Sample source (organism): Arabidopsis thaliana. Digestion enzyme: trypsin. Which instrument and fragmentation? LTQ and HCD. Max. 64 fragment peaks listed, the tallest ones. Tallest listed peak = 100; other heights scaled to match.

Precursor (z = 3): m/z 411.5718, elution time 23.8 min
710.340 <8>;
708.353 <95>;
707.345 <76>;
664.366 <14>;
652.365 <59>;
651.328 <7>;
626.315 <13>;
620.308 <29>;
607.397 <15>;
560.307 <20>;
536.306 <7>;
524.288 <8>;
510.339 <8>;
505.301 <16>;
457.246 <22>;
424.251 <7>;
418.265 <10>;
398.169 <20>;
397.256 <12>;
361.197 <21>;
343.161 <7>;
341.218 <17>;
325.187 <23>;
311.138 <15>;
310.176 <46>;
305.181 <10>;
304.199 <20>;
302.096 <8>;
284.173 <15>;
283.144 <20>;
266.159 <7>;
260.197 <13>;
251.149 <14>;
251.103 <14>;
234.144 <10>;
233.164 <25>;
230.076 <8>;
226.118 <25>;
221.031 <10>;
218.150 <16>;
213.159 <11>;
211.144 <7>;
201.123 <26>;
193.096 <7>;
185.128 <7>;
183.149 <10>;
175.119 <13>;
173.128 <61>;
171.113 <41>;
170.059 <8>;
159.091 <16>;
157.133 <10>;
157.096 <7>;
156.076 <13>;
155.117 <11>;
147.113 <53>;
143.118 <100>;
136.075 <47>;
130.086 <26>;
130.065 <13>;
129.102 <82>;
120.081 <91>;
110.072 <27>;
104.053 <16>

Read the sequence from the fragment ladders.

With m/z 411.5718 and charge 3+, the precursor has a neutral mass of 1231.694 Da.

Here is the y series, read from the C-terminus and starting from water plus a proton (19.018):
y1 147.113: +128.095 = K
y2 284.173: +137.060 = H
y3 397.256: +113.083 = L/I
y4 510.339: +113.083 = L/I
y5 607.397: +97.058 = P
From the end of the y ladder to the whole peptide (MH+): 625.30 = an unresolved gap

In the b series, reading runs from the N-terminus and begins at a proton (1.007):
b2 226.118: +225.111 = tentatively P + Q, order unknown
b3 325.187: +99.069 = V
b4 424.251: +99.064 = V
b6 626.315: +202.064 = tentatively A + M, or D + S, order unknown

That gives <gap 225.111>VV<gap 202.064>PLLHK; these steps do not settle the rest. I and L are not distinguished.

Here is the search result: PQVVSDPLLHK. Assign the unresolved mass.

The gap of 225.111 is PQ, calculated 225.111.
The gap of 202.064 is SD, calculated 202.059.
Peptide mass: 1231.692 Da (calculated).

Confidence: firm, 99%
Peaks accounted for:
y1-H2O 129.102
y1 147.113
immonium H 110.072
y1-NH3 130.086
b2 226.118
b3 325.187
y5²⁺ 304.199
y2 284.173
y5 607.397
b6 626.315
y3 397.256
y4 510.339
y2-H2O 266.159
b4 424.251